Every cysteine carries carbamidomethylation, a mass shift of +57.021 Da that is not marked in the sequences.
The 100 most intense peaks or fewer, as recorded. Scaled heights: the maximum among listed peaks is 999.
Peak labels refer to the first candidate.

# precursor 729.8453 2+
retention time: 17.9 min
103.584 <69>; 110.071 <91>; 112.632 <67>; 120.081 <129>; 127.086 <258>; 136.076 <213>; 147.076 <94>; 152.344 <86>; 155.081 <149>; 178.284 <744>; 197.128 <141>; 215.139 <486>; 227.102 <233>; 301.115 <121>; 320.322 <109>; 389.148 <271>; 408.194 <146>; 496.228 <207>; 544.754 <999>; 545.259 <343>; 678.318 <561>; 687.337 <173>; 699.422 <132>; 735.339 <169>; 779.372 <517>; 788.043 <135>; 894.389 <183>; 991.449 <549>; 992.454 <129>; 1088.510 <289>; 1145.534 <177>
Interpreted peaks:
* 127.086 = internal GP-28
* 136.076 = Imm-Y
* 155.081 = internal GP
* 215.139 = a2
* 496.228 = y9(2+)
* 544.754 = y10(2+)
* 545.259 = y10(2+) isotope
* 678.318 = y6
* 779.372 = y7
* 894.389 = y8
* 991.449 = y9
* 992.454 = y9 isotope
* 1088.510 = y10
* 1145.534 = y11
Leading candidate: EIAGPPDTPYEGGR, very likely, 90%
Modified residues: none
Chemical formula: C63H95N17O23
Theoretical neutral mass: 1457.6787 Da
Error: -1.8 ppm
Source protein: Ubiquitin-conjugating enzyme E2 K (UBE2K, P61086)
Residues the ladder does not order: E1-A3, P9-R14

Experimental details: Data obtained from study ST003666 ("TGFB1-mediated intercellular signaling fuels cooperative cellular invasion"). Sampled organism(s): Homo sapiens. Recorded for this sample: material: conditioned medium; strain: leader subpopulation. Peptides were generated by digestion with trypsin. The peptide ions were fragmented by HCD; the mass spectrometer was Thermo Orbitrap Fusion Lumos Tribrid.